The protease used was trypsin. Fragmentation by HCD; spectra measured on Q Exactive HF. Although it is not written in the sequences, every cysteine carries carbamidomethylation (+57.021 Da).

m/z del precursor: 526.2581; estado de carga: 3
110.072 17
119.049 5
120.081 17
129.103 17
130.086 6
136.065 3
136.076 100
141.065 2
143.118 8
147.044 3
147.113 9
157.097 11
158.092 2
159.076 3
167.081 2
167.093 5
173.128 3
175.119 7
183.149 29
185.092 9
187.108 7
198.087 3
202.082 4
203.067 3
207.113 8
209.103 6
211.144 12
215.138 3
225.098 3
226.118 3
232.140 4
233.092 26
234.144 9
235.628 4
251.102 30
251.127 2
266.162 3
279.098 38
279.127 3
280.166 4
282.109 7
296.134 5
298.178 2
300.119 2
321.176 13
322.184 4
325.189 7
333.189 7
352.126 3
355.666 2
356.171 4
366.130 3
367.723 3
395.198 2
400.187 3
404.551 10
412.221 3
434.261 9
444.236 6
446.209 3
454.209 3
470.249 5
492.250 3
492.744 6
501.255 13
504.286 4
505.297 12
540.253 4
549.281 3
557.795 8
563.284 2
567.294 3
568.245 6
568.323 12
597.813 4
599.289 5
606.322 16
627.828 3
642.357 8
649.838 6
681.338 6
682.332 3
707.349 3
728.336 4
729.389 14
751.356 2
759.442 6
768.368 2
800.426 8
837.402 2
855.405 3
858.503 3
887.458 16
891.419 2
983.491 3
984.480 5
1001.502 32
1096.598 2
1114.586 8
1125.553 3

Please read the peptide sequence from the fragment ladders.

Charge 3+ and m/z 526.2581 put the neutral mass of the precursor at 1575.752 Da.

We read the y series from the C-terminus, starting from water plus a proton (19.018):
y1 147.113: +128.095 = K
y2 234.144: +87.031 = S
y3 321.176: +87.032 = S
y4 434.261: +113.085 = L/I
y5 505.297: +71.036 = A
y6 642.357: +137.060 = H
y7 729.389: +87.032 = S
y8 800.426: +71.037 = A
y9 887.458: +87.032 = S
y10 1001.502: +114.044 = N
y11 1114.586: +113.084 = L/I
Remaining mass between the last y ion and MH+: 462.17 = an unassigned stretch

The b-ion series, read from the N-terminus, with a start of 1.007 (one proton):
b2 279.098: +278.091 = a gap, perhaps D + Y, or F + M, or M + M(+15.99)
b3 366.130: +87.032 = S

From b 366.130, y 1114.586 and the neutral mass: 97.05 = P

These singly charged ions give only part of the sequence: [gap 278.091]SPLNSASHALSSK. I and L are not distinguished.

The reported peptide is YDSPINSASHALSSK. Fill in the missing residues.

YD accounts for the 278.091 gap (calc. 278.090).
Its calculated mass is 1575.753 Da, and the precursor gives 1575.752.

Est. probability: 99%
Peak assignments:
- 110.072: imm(H)
- 129.103: y1-H2O
- 130.086: y1-NH3
- 136.076: imm(Y)
- 141.065: internal-SA-H2O
- 147.113: y1
- 157.097: internal-SP-CO
- 159.076: internal-SA
- 167.081: internal-SP-H2O
- 183.149: internal-PI-CO
- 185.092: internal-SP
- 202.082: internal-NS
- 203.067: internal-DS
- 209.103: internal-HA
- 211.144: internal-PI
- 225.098: internal-SH
- 234.144: y2
- 251.102: a2
- 279.098: b2
- 280.166: internal-SPI-H2O
- 282.109: internal-DSP-H2O
- 296.134: internal-ASH
- 298.178: internal-SPI
- 300.119: internal-DSP
- 321.176: y3
- 325.189: internal-PIN
- 366.130: b3
- 404.551: y12(3+)
- 412.221: internal-SPIN
- 434.261: y4
- 444.236: y9(2+)
- 492.250: y10-H2O(2+)
- 492.744: y10-NH3(2+)
- 501.255: y10(2+)
- 505.297: y5
- 549.281: y11-NH3(2+)
- 557.795: y11(2+)
- 597.813: y12-NH3(2+)
- 606.322: y12(2+)
- 642.357: y6
- 649.838: y13(2+)
- 707.349: y14(2+)
- 729.389: y7
- 800.426: y8
- 887.458: y9
- 983.491: y10-H2O
- 984.480: y10-NH3
- 1001.502: y10
- 1114.586: y11